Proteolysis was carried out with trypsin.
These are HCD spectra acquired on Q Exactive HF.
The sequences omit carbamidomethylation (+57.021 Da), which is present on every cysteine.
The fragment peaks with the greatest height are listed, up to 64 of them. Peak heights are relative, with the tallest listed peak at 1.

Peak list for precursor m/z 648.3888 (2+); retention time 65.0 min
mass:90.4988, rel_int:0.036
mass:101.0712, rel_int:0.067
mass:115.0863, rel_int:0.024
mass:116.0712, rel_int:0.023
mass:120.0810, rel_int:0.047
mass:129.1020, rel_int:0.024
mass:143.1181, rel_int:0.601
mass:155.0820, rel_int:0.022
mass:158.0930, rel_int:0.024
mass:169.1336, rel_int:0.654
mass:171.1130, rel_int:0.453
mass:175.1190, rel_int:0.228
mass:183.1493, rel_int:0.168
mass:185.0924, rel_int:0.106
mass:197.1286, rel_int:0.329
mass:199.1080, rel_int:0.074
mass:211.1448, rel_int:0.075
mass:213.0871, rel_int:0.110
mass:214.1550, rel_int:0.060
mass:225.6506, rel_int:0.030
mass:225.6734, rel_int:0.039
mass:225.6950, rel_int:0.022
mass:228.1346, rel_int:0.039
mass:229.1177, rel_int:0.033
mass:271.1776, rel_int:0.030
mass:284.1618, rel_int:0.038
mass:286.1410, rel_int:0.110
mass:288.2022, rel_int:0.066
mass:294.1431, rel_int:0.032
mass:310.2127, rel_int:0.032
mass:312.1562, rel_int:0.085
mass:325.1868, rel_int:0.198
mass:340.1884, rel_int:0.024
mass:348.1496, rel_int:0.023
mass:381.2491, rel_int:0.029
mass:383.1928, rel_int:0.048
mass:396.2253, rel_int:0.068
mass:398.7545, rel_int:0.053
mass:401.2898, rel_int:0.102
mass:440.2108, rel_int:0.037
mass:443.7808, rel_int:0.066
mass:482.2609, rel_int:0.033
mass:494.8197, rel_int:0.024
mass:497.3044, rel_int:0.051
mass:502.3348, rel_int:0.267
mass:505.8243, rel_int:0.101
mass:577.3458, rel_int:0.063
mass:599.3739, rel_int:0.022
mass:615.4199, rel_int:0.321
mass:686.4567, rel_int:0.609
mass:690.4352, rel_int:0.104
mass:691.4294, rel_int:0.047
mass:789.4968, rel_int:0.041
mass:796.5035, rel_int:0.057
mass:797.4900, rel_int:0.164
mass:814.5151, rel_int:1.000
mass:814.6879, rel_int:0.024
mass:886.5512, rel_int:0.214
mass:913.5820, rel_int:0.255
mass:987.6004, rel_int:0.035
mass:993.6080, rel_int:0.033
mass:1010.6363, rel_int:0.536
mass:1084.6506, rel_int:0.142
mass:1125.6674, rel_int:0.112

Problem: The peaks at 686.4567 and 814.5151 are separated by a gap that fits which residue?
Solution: The two peaks differ by 128.0584; this matches glutamine (Q), residue mass 128.0586.

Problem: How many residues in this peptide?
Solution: Its length is 12 residues.

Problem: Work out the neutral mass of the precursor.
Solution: 1294.763 Da, i.e. (m/z − 1.00728) × 2.

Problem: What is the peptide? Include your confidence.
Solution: GLDPVQALTLLR, probability 99%

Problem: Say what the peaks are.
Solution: y1 at 175.1190, y2 at 288.2022, y3 at 401.2898, y4 at 502.3348, y5 at 615.4199, y6 at 686.4567, y7 at 814.5151, y8 at 913.5820, y9 at 1010.6363, y9(2+) at 505.8243, y10 at 1125.6674, b2 at 171.1130, b3 at 286.1410, b4 at 383.1928, b5 at 482.2609, y1-17 at 158.0930, y2-17 at 271.1776, y7-18 at 796.5035, y7-17 at 797.4900, y7-18(2+) at 398.7545, y9-17 at 993.6080, y9-17(2+) at 497.3044, a2 at 143.1181, PV-28 internal at 169.1336, DP-28 internal at 185.0924, PV internal at 197.1286, DP internal at 213.0871, VQ internal at 228.1346, LD internal at 229.1177, DPV internal at 312.1562, PVQ internal at 325.1868, PVQA internal at 396.2253, DPVQ internal at 440.2108, immonium Q at 101.0712